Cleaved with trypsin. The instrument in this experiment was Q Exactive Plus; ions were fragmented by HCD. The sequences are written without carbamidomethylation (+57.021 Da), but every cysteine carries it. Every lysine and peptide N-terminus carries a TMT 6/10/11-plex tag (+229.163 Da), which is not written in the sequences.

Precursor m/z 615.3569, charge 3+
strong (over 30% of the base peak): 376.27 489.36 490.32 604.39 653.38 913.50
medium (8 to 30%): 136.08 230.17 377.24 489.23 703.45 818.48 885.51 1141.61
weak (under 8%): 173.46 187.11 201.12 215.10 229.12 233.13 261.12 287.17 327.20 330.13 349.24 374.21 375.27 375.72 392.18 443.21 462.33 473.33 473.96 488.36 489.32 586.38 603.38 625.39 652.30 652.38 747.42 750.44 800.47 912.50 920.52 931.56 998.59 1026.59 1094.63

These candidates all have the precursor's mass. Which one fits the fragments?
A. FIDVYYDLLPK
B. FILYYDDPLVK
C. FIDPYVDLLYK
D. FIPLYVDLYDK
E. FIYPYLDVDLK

E fits best.

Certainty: 0.99
Annotation:
136.08  Imm-Y
187.11  internal DV-28
201.12  internal LD-28
215.10  internal DV
229.12  internal LD
230.17  intact tag
233.13  internal YP-28
261.12  internal YP
330.13  internal DVD
349.24  a1
374.21  internal IYP
376.27  y1
377.24  b1
392.18  internal YLD
443.21  internal LDVD
462.33  a2
489.23  internal PYLD
489.36  y2
490.32  b2
586.38  y3-18
604.39  y3
625.39  a3
653.38  b3
703.45  y4
750.44  b4
800.47  y5-18
818.48  y5
885.51  a5
913.50  b5
931.56  y6
998.59  a6
1026.59  b6
1094.63  y7
1141.61  b7